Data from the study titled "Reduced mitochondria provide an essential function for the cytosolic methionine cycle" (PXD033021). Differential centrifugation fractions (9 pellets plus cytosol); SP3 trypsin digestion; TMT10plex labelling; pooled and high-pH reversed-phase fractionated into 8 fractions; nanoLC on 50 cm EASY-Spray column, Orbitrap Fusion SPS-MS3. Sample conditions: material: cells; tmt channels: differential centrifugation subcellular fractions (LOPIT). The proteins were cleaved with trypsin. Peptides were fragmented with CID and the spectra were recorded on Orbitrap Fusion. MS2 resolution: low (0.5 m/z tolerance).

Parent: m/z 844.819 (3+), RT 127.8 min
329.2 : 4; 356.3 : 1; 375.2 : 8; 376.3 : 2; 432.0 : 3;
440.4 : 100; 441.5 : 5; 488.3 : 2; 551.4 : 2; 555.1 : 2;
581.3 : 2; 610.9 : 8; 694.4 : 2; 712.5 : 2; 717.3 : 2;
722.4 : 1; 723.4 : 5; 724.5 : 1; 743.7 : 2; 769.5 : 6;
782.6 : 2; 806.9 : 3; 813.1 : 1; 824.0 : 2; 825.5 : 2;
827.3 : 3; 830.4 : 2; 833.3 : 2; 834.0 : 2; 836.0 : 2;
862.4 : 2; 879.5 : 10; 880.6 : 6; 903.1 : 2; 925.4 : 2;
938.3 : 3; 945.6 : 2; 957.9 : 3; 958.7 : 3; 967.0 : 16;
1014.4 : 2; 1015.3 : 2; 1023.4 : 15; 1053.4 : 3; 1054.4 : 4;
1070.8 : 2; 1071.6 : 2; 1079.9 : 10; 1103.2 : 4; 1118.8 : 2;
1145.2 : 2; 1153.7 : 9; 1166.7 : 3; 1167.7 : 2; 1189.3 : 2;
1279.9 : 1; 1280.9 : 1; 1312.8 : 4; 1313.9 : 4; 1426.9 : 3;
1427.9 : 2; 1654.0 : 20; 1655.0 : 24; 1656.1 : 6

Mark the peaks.
440.4: y(8)++; 1655.0: b(15) M+1; 1654.0: b(15); 967.0: y(18)++; 1023.4: y(19)++; 879.5: y(8); 1079.9: y(20)++; 610.9: y(11)++; 375.2: b(3); 880.6: y(8) M+1; 1312.8: b(12); 329.2: y(3); 806.9: y(22)+++; 938.3: y(17)++; 827.3: b(15)++; 1070.8: y(20)-H2O++; 376.3: b(3) M+1; 830.4: b(8); 694.4: y(6)-NH3; 782.6: y(7); 488.3: b(4)

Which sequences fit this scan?
NLFILGATNRPDILDPAILRPGR 99%

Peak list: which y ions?
y3, y7, y8, y11, y17, y18, y19, y20 and y22.

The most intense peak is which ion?
Identity of m/z 440.4: y(8)++ - the last 8 residues (PAILRPGR), charge 2+.